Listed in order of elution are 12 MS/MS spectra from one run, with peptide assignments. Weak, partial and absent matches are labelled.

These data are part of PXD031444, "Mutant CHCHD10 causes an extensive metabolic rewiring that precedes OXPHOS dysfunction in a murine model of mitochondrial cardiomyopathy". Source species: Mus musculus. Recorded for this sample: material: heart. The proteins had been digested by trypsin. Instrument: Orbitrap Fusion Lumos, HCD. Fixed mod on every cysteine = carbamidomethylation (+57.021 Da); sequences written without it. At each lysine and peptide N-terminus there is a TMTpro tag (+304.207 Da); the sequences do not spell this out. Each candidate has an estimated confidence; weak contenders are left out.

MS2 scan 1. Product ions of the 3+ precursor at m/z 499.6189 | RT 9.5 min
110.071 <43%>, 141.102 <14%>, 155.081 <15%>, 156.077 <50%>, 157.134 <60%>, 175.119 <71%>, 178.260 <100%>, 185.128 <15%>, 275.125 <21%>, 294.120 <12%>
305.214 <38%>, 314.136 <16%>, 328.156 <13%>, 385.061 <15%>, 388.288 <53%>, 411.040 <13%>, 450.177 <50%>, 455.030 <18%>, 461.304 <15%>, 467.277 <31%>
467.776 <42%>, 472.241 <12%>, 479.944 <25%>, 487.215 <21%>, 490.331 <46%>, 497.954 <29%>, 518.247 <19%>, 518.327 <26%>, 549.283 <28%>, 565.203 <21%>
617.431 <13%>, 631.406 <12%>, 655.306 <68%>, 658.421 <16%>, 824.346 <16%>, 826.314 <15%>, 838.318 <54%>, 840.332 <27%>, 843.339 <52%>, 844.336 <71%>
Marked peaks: none
Proposed peptide: no peptide assigned
Precursor neutral mass: 1495.835 Da

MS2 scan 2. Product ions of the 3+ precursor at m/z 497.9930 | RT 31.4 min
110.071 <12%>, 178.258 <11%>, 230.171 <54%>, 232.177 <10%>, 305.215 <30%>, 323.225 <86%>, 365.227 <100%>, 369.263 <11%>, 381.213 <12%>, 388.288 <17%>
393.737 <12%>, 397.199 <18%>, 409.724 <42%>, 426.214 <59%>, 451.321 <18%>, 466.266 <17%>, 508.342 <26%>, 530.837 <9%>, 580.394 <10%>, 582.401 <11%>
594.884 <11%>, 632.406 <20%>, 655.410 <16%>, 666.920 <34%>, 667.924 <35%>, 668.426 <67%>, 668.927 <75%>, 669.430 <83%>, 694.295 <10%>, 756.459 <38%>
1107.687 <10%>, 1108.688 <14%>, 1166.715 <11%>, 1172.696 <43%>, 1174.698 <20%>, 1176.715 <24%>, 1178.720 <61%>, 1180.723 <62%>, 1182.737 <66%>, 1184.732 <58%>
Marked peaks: none
Proposed peptide: no confident match
Precursor neutral mass: 1490.957 Da

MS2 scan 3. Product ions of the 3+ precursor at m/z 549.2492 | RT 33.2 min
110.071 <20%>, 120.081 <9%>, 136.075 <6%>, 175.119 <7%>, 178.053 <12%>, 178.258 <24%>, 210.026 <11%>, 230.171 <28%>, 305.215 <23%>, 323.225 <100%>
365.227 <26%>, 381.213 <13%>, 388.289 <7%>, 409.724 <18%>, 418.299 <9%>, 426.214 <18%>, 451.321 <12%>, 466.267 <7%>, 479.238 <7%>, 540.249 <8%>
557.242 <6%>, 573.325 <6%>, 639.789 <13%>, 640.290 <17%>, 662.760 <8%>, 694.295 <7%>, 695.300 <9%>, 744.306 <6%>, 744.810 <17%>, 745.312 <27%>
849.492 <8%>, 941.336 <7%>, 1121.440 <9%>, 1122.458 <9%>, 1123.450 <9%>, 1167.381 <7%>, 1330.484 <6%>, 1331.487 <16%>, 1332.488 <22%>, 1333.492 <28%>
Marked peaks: none
Proposed peptide: no reliable match
Precursor neutral mass: 1644.726 Da

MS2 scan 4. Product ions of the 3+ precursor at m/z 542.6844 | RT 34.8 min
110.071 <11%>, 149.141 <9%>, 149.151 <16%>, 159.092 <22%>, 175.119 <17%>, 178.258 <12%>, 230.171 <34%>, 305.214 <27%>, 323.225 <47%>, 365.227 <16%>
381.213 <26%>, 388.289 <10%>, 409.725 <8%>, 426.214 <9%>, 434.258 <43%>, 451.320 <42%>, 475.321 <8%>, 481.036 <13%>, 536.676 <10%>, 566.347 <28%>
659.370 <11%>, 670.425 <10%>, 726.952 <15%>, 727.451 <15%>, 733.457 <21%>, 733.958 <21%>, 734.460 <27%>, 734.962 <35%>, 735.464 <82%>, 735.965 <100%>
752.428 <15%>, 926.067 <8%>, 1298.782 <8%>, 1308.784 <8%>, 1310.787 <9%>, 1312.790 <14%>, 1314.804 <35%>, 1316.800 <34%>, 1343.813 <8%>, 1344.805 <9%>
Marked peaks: none
Proposed peptide: unidentified
Precursor neutral mass: 1625.031 Da

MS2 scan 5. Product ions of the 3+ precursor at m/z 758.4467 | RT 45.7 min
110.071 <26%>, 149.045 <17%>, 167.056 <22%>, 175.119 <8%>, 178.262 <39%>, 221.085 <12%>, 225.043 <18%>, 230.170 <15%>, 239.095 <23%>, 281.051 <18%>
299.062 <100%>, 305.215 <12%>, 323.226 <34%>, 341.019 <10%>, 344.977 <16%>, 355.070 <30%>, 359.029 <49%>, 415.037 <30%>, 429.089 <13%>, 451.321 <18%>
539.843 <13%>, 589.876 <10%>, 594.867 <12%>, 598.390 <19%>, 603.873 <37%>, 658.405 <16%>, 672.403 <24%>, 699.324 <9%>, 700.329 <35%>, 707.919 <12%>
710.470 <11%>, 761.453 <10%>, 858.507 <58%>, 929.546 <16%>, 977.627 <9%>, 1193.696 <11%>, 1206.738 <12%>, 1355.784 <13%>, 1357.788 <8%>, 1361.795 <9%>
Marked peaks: none
Proposed peptide: no reliable match
Precursor neutral mass: 2272.318 Da

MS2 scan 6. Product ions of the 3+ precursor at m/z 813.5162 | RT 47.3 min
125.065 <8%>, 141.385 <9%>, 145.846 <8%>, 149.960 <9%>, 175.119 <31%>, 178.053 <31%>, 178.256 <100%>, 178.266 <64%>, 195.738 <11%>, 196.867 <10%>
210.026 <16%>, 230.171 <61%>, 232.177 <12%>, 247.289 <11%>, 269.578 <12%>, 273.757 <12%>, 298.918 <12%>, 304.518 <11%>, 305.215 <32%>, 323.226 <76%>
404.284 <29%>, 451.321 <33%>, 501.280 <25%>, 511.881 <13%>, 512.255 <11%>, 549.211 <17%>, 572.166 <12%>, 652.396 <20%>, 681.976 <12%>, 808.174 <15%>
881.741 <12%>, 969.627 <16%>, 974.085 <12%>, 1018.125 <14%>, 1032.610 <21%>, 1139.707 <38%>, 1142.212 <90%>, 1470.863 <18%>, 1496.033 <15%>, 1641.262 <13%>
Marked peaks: none
Proposed peptide: unassigned
Precursor neutral mass: 2437.527 Da

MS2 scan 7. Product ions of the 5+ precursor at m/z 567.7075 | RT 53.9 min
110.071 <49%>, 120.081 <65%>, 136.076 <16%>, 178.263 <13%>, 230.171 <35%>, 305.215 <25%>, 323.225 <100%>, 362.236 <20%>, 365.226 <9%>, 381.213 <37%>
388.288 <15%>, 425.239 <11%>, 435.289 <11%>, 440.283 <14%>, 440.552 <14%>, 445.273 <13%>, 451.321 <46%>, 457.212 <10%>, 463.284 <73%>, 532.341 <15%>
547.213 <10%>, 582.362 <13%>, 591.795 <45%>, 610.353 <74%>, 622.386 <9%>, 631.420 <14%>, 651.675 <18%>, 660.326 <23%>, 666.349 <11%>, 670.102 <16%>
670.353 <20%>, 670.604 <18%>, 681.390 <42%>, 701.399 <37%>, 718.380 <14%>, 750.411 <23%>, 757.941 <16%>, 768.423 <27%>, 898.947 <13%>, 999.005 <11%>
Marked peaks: none
Proposed peptide: no reliable match
Precursor neutral mass: 2833.501 Da

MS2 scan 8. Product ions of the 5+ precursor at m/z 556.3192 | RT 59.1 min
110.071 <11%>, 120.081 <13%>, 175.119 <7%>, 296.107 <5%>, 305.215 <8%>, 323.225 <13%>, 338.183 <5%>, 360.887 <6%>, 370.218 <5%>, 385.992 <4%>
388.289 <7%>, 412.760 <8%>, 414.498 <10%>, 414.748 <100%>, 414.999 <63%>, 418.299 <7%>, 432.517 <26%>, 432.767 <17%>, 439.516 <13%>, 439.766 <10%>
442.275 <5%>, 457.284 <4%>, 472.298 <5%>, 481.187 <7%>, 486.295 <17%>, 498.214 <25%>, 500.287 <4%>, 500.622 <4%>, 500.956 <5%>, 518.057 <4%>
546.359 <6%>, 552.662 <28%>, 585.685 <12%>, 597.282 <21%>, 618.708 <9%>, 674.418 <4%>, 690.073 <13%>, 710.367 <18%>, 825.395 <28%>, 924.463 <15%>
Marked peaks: none
Proposed peptide: unassigned
Precursor neutral mass: 2776.560 Da

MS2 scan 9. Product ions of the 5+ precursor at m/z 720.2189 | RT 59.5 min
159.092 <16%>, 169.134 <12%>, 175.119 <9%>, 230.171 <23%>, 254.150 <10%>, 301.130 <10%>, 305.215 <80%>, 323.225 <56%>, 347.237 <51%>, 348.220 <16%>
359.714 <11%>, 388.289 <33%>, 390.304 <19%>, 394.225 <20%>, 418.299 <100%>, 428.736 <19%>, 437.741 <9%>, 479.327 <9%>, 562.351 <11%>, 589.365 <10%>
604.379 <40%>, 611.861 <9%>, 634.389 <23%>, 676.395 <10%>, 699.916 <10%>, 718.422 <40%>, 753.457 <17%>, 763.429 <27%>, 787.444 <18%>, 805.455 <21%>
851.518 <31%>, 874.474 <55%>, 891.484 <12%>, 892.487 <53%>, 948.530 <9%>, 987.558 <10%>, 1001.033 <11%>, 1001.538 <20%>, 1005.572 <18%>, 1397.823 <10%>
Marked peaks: none
Proposed peptide: no confident match
Precursor neutral mass: 3596.058 Da

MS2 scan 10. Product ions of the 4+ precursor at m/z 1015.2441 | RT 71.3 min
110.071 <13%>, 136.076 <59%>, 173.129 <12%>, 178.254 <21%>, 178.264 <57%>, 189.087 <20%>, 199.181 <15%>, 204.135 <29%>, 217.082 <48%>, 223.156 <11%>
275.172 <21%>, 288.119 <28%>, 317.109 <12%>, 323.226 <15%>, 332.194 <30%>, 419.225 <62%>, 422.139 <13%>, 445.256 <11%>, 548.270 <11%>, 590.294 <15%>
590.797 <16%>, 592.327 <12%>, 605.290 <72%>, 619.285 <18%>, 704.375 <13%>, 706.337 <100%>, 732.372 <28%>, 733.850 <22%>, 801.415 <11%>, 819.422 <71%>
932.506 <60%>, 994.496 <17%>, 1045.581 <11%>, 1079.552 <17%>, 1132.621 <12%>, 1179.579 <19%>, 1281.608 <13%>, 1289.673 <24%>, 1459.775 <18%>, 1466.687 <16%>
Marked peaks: none
Proposed peptide: no confident match
Precursor neutral mass: 4056.947 Da

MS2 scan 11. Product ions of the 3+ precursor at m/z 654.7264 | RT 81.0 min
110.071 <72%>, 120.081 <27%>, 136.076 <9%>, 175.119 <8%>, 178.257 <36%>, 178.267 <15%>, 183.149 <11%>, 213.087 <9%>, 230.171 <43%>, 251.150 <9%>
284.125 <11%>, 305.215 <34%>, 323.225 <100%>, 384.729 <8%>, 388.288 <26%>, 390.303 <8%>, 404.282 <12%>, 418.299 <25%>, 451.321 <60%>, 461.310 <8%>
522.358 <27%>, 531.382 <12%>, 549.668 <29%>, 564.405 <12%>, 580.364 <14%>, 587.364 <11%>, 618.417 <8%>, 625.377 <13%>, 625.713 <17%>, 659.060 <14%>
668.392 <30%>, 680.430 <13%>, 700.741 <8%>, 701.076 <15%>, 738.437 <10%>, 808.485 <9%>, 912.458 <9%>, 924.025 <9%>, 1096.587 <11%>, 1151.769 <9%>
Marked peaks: none
Proposed peptide: unknown
Precursor neutral mass: 1961.157 Da

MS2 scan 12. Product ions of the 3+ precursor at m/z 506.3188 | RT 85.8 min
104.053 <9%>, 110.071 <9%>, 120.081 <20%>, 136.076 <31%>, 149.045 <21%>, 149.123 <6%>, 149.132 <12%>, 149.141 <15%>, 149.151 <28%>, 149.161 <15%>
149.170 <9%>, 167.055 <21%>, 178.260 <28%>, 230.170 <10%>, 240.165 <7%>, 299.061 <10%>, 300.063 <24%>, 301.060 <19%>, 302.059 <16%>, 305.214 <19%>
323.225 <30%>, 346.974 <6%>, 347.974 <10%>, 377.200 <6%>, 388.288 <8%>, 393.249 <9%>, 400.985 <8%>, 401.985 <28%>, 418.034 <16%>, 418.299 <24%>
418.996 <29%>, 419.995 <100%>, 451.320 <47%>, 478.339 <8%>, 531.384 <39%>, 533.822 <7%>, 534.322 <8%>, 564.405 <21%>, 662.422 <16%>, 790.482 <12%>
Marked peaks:
104.05,imm. M
136.08,imm. Y
305.21,tag ion
418.30,b1
451.32,y1
531.38,b2
564.41,y2
662.42,b3
790.48,b4
Proposed peptide: LIMQYLK
Chance of being right: 0.95
Close rivals: none close
Calculated mass: 1515.9344 Da
Backbone bonds with an ion: 6 of 6
Precursor neutral mass: 1515.935 Da